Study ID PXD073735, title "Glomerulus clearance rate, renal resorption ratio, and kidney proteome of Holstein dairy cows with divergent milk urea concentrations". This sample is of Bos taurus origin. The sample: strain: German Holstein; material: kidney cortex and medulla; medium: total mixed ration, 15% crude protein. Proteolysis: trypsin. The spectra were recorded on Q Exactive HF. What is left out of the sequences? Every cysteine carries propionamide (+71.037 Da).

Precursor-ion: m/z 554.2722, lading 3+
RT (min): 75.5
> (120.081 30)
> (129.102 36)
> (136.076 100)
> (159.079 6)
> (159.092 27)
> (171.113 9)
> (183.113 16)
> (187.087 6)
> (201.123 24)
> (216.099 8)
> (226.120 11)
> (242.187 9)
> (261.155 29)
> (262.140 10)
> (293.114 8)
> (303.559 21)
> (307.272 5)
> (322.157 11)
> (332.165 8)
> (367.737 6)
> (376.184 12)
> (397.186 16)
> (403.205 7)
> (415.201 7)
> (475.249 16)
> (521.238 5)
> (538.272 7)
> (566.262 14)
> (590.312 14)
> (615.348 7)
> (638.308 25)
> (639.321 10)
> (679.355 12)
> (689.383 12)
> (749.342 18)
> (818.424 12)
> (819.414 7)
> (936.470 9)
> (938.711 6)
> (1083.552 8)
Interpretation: EVWYFGLQYVDNK
Match probability: 99%
Elemental formula: C80H109N17O22 | Precursor mass error: +0.9 ppm | Share of listed intensity explained: 61% | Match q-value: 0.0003 | From protein: Ezrin (EZR, P31976) | Residues: 41-53 | Protein's organism: Bos taurus | Precursor neutral mass: 1659.795 Da
Ion assignments:
120.081 → F immonium
129.102 → y1-H2O
136.076 → Y immonium
159.092 → W immonium
171.113 → int GL
201.123 → a2
261.155 → y2
376.184 → y3
397.186 → b3-H2O
415.201 → b3
475.249 → y4
638.308 → y5
749.342 → y6-NH3
936.470 → y8
1083.552 → y9